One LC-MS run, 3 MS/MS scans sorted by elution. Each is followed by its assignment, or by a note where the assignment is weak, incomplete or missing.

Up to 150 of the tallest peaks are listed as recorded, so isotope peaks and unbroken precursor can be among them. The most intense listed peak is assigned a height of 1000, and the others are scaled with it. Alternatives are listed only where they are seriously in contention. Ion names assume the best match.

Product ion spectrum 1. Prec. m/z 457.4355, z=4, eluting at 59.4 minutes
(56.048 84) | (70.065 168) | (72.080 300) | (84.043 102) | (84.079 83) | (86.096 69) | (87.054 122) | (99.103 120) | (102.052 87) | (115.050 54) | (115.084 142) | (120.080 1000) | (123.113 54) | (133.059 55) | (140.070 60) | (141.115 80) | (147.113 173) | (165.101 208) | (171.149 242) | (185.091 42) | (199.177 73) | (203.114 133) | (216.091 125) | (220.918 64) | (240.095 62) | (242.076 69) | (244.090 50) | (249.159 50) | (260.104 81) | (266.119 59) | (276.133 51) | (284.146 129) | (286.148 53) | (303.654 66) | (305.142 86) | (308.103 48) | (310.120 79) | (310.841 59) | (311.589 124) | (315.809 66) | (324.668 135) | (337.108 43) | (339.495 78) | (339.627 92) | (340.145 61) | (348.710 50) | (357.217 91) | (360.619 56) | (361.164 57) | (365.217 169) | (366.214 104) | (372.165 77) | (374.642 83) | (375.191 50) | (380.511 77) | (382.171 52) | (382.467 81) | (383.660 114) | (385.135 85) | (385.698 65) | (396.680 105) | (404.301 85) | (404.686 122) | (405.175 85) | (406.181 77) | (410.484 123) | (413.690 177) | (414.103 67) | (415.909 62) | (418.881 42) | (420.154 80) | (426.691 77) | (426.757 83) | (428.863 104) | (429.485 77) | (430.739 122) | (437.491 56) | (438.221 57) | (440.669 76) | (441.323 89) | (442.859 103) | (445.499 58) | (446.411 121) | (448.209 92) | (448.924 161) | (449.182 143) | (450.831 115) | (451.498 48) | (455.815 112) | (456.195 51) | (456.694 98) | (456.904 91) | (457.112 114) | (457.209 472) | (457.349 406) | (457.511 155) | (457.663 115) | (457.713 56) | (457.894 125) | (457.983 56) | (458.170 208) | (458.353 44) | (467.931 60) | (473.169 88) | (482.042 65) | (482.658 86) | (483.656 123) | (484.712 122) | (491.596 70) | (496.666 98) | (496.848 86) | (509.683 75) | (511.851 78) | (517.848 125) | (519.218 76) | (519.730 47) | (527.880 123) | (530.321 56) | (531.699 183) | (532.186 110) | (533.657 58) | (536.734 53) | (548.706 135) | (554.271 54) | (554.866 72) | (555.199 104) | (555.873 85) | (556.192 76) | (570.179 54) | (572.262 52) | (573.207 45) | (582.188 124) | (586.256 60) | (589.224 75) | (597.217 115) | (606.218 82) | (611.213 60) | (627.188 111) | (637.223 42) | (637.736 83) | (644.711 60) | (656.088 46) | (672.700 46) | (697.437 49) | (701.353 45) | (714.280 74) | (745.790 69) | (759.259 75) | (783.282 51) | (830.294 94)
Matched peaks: no ion series assigned
Peptide call: no reliable match
Measured neutral mass: 1825.713 Da

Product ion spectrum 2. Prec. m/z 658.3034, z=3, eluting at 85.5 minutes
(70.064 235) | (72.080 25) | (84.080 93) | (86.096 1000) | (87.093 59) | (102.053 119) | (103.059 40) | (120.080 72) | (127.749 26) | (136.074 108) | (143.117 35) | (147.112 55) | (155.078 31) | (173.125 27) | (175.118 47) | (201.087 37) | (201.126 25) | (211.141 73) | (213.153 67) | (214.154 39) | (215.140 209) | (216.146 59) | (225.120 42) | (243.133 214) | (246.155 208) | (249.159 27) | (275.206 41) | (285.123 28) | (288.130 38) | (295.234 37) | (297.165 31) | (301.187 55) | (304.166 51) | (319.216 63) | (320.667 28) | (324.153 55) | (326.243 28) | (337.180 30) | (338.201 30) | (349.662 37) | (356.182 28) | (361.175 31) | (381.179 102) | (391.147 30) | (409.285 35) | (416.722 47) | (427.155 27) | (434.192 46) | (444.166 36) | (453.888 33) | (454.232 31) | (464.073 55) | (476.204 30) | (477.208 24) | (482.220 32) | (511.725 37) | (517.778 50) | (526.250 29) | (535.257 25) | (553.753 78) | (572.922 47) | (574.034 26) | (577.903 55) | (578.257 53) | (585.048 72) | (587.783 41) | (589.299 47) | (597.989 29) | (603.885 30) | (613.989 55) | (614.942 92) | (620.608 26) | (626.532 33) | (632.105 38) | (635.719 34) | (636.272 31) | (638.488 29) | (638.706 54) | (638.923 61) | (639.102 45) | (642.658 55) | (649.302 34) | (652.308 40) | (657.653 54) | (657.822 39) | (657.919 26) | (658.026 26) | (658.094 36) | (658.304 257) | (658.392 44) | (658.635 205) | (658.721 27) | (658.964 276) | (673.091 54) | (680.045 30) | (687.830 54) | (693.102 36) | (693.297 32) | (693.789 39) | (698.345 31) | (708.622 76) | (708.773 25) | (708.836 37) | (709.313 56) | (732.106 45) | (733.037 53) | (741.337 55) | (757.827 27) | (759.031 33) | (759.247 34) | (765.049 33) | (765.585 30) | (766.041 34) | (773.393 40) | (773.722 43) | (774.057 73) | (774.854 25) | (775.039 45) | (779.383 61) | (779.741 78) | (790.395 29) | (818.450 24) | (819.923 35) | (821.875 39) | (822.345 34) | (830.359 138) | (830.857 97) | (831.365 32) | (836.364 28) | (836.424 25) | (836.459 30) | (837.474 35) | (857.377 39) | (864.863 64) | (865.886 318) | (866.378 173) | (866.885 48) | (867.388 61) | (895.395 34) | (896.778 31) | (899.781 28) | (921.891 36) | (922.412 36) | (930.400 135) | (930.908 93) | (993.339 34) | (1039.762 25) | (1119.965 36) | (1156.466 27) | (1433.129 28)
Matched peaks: 175.118 [y_1]; 246.155 [y_2]; 361.175 [y_3]; 476.204 [y_4]; 589.299 [y_5]; 434.192 [y_7^2]; 708.836 [y_12^2]; 830.359 [y_15^2]; 865.886 [y_16^2]; 930.400 [y_17^2]; 620.608 [y_17^3]; 243.133 [b_2]; 482.220 [y_8-NH3^2]; 757.827 [y_13-NH3^2]; 857.377 [y_16-NH3^2]; 921.891 [y_17-NH3^2]; 225.120 [b_2-H2O]; 215.140 [a_2]; 652.308 [parent-H2O^3]; 658.304 [parent^3]; 326.243 [internal LVL]; 72.080 [immonium V]; 86.096 [immonium L/I]; 136.074 [immonium Y]; 658.635 [parent^3 13C]; 658.964 [parent^3 13C2]; 830.857 [y_15^2 13C]; 831.365 [y_15^2 13C2]; 930.908 [y_17^2 13C]
Peptide call: IEAGADADLVLYDLDDAR plus a potassium ion in place of a proton (+37.956 Da), site not determined
Certainty: 0.30
Measured neutral mass: 1971.888 Da

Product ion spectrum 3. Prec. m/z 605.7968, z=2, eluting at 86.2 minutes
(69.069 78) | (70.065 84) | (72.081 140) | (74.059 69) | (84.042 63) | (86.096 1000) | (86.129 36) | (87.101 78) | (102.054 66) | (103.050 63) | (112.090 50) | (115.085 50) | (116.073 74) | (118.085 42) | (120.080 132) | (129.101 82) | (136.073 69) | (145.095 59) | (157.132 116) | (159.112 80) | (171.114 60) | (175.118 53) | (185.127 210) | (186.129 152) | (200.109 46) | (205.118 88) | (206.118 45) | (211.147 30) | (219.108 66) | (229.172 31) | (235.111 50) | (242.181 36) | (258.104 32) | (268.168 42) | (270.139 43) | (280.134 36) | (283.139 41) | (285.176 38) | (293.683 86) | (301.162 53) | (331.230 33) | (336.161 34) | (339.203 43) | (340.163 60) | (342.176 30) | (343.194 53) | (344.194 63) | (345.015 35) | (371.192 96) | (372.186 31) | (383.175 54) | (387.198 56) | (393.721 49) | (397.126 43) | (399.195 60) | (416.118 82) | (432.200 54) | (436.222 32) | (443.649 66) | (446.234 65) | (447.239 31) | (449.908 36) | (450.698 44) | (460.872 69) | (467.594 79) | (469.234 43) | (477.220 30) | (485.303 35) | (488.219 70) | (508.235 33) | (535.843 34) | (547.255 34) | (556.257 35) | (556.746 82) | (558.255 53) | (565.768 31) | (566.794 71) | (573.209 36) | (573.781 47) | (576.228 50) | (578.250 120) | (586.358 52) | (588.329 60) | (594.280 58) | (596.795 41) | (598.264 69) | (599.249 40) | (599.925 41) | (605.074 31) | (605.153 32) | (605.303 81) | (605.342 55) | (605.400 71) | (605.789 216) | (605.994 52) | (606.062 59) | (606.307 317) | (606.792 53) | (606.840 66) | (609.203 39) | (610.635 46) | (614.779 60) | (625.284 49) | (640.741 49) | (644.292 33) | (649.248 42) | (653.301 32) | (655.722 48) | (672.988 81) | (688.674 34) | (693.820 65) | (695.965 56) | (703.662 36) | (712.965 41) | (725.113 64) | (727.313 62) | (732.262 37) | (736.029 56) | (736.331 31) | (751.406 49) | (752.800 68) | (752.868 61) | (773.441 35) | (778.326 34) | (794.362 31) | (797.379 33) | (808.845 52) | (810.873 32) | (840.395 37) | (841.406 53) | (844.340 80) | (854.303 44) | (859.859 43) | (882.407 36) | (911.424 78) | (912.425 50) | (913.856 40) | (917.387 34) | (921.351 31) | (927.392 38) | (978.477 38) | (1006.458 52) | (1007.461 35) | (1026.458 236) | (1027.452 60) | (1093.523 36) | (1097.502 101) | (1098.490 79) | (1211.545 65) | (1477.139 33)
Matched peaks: 118.085 [y_1]; 205.118 [y_2]; 469.234 [y_4]; 598.264 [y_5]; 727.313 [y_6]; 840.395 [y_7]; 911.424 [y_8]; 1026.458 [y_9]; 1097.502 [y_10]; 185.127 [b_2]; 371.192 [b_4]; 1006.458 [b_9]; 157.132 [a_2]; 343.194 [a_4]; 978.477 [a_9]; 596.795 [parent-H2O^2]; 605.789 [parent^2]; 72.081 [immonium V]; 86.096 [immonium L/I]; 102.054 [immonium E]; 87.101 [immonium L/I 13C]; 912.425 [y_8 13C]; 1007.461 [b_9 13C]; 1027.452 [y_9 13C]
Peptide call: IADALEELESV, carrying a sodium ion in place of a proton (+21.982 Da) at an undetermined site
Certainty: 0.90
Organism: Haloferax mediterranei
Measured neutral mass: 1209.579 Da

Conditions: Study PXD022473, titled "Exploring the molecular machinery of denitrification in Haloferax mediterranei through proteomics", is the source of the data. Source species: Haloferax mediterranei ATCC 33500. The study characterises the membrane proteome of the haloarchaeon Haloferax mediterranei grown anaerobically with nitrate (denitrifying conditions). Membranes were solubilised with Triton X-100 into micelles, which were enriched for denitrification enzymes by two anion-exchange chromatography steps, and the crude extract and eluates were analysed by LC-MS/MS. The sample: strain: R-4 (ATCC 33500); material: membrane fraction (detergent micelles); genotype: wild type; treatment: anaerobic with 50 mM nitrate (denitrifying); time: 6 days anaerobic incubation; medium: 20% salt water with 0.5% yeast extract; extract: Triton X-100 solubilised membrane proteins; method: reversed-phase peptide LC, positive ESI QTOF, Auto MS/MS. Proteolysis: trypsin. Method used for fragmentation: CID.